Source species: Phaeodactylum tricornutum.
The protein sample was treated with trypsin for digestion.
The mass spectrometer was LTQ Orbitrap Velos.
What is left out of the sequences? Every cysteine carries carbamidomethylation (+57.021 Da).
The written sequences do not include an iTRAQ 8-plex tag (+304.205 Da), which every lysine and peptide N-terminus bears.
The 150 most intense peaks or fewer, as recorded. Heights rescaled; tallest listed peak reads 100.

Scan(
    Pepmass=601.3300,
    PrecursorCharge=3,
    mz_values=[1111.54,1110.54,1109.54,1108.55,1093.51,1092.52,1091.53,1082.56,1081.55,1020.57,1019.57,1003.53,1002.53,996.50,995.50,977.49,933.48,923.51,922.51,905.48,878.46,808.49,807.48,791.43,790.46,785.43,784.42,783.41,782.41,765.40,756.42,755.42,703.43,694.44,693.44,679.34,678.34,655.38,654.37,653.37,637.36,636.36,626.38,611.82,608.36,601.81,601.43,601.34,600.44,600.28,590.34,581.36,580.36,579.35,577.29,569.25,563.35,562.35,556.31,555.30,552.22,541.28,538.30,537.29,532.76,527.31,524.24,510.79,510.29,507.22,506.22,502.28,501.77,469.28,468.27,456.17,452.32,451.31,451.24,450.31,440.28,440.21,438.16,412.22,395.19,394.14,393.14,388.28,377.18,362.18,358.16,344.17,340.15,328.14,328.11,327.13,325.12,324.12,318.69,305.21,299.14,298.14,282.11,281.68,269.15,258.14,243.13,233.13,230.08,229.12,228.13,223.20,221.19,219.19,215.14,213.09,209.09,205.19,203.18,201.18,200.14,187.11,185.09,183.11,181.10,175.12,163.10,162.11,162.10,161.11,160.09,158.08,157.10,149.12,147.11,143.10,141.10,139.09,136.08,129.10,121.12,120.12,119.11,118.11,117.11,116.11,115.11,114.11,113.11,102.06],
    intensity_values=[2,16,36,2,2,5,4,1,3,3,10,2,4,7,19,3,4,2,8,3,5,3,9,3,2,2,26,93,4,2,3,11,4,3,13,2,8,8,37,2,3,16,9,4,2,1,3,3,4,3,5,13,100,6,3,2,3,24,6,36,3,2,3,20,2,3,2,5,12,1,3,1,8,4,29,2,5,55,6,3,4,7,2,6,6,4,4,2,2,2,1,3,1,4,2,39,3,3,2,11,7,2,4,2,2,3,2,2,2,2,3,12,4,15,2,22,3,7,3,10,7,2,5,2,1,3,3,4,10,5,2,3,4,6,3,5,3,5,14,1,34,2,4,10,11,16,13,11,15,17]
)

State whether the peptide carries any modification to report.
No, nothing to report.

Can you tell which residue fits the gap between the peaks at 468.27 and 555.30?
The distance between the peaks is 87.03, which fits the residue mass of serine (S), 87.03.

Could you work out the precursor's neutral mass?
Take the m/z, subtract 1.00728, multiply what remains by 3, and you get 1800.968 Da.

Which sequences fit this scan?
YSVEPDNIEK (prob. 99%)

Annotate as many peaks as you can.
{"102.06": "E immonium", "113.11": "reporter", "114.11": "reporter", "115.11": "reporter", "116.11": "reporter", "117.11": "reporter", "118.11": "reporter", "119.11": "reporter", "120.12": "reporter", "121.12": "reporter", "136.08": "Y immonium", "185.09": "int(PD-CO)", "187.11": "int(SV)", "200.14": "int(NI-CO)", "213.09": "int(PD)", "215.14": "int(IE-CO)", "228.13": "int(NI)", "229.12": "int(VE)", "230.08": "int(DN)", "243.13": "int(IE)", "281.68": "y2-H2O++", "305.21": "intact tag", "327.13": "int(PDN)", "440.21": "int(PDNI)", "440.28": "a1", "451.31": "y1", "452.32": "y1 M+1", "456.17": "int(EPDN)", "468.27": "b1", "469.28": "b1 M+1", "501.77": "y6-NH3++", "502.28": "y6-NH3++ M+1", "510.29": "y6++", "510.79": "y6++ M+1", "527.31": "a2", "537.29": "b2-H2O", "538.30": "b2-H2O M+1", "555.30": "b2", "556.31": "b2 M+1", "562.35": "y2-H2O", "563.35": "y2-H2O M+1", "569.25": "int(PDNIE)", "580.36": "y2", "581.36": "y2 M+1", "626.38": "a3", "636.36": "b3-H2O", "637.36": "b3-H2O M+1", "654.37": "b3", "655.38": "b3 M+1", "693.44": "y3", "694.44": "y3 M+1", "755.42": "a4", "756.42": "a4 M+1", "765.40": "b4-H2O", "783.41": "b4", "784.42": "b4 M+1", "785.43": "b4 M+2", "790.46": "y4-NH3", "807.48": "y4", "808.49": "y4 M+1", "905.48": "y5-NH3", "922.51": "y5", "923.51": "y5 M+1", "977.49": "b6-H2O", "995.50": "b6", "996.50": "b6 M+1", "1002.53": "y6-NH3", "1019.57": "y6", "1020.57": "y6 M+1", "1081.55": "a7", "1091.53": "b7-H2O", "1092.52": "b7-NH3", "1109.54": "b7", "1110.54": "b7 M+1", "1111.54": "b7 M+2"}